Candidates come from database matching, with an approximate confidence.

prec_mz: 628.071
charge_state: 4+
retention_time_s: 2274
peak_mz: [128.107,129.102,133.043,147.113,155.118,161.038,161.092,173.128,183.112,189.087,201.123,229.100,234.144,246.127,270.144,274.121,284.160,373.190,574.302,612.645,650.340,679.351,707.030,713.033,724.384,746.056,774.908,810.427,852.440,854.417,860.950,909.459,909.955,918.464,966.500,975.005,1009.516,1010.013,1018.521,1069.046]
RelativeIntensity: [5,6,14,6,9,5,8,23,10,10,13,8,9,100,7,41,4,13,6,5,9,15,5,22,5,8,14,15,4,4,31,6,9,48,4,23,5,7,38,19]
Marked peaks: y1 = 147.113, y2 = 234.144, y13(2+) = 724.384, y14(2+) = 774.908, y15(2+) = 810.427, y16(2+) = 860.950, y16(3+) = 574.302, y17(2+) = 918.464, y17(3+) = 612.645, y18(2+) = 975.005, y18(3+) = 650.340, y19(2+) = 1018.521, y19(3+) = 679.351, y20(2+) = 1069.046, y20(3+) = 713.033, y21(3+) = 746.056, b2 = 274.121, b3 = 373.190, y1-H2O = 129.102, y16-NH3(2+) = 852.440, y17-H2O(2+) = 909.459, y17-NH3(2+) = 909.955, y18-NH3(2+) = 966.500, y19-H2O(2+) = 1009.516, y19-NH3(2+) = 1010.013, a1 = 133.043, a2 = 246.127, internal-TS-CO = 161.092, internal-VT-CO = 173.128, internal-VT-H2O = 183.112, internal-TS = 189.087, internal-VT = 201.123
Best candidate: C(cam)LVTSLDTATAGHGRRTQHNVSK
How sure: 99%
Other contenders: -
Matched intensity: 92%
Backbone bonds with an ion: 11 of 22
Order taken from the database: C1-L2, A11-V21

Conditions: The sample was prepared from Trichoplusia ni. The sample: strain: High Five cells; material: purified recombinant human UBR4/KCMF1/CALM1 complex with copurified insect proteins; extract: HisTrap affinity and size-exclusion purification. Enzyme used for proteolysis: trypsin. Tandem mass spectra were obtained on Orbitrap Exploris 480 by means of HCD fragmentation.